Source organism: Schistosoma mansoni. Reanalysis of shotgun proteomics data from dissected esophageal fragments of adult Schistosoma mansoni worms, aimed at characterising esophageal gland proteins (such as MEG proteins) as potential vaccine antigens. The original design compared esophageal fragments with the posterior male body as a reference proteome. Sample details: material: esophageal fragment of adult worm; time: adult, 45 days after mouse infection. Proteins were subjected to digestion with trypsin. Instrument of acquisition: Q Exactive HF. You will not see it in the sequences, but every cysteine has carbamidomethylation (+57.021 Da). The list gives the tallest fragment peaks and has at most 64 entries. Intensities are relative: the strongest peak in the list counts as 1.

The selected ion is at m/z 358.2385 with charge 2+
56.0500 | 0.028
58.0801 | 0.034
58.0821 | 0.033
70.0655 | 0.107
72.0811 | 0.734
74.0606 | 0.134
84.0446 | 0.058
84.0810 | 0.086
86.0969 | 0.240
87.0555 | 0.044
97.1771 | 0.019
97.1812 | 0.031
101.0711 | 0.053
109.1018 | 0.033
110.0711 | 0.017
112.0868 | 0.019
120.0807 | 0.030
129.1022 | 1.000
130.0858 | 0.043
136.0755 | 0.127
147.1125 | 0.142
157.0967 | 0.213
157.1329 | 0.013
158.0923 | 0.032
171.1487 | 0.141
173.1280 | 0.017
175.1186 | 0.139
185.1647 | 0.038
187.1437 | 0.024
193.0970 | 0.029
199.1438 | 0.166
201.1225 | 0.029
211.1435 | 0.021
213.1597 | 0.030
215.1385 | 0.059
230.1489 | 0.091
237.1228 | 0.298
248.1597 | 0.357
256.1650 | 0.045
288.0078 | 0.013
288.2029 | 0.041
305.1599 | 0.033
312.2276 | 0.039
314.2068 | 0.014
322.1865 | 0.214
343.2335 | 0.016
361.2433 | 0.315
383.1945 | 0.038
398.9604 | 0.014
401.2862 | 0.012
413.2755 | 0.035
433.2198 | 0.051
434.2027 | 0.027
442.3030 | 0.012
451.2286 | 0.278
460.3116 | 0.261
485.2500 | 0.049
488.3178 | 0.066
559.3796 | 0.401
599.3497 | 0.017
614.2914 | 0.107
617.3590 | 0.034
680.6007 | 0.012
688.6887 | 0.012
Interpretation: GVVVITK 0.95
PTMs: none
Calculated monoisotopic mass: 714.4640 Da
Mass error: -2.1 ppm
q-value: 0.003
Protein match: Large ribosomal subunit protein eL28 (G4VSC8)
Position in protein: 59-65
Organism: Schistosoma mansoni
Neutral mass: 714.462 Da
Interpreted peaks: {"72.0811": "immonium V", "74.0606": "immonium T", "84.0810": "immonium K-NH3", "86.0969": "immonium L/I", "129.1022": "a2", "130.0858": "y1-NH3", "147.1125": "y1", "157.0967": "b2", "171.1487": "int. VV-CO", "185.1647": "int. VI-CO", "187.1437": "int. IT-CO", "199.1438": "int. VV", "213.1597": "int. VI", "215.1385": "int. IT", "230.1489": "y2-H2O", "248.1597": "y2", "256.1650": "b3", "312.2276": "int. VVI", "314.2068": "int. VIT", "343.2335": "y3-H2O", "361.2433": "y3", "413.2755": "int. VVIT", "442.3030": "y4-H2O", "460.3116": "y4", "559.3796": "y5"}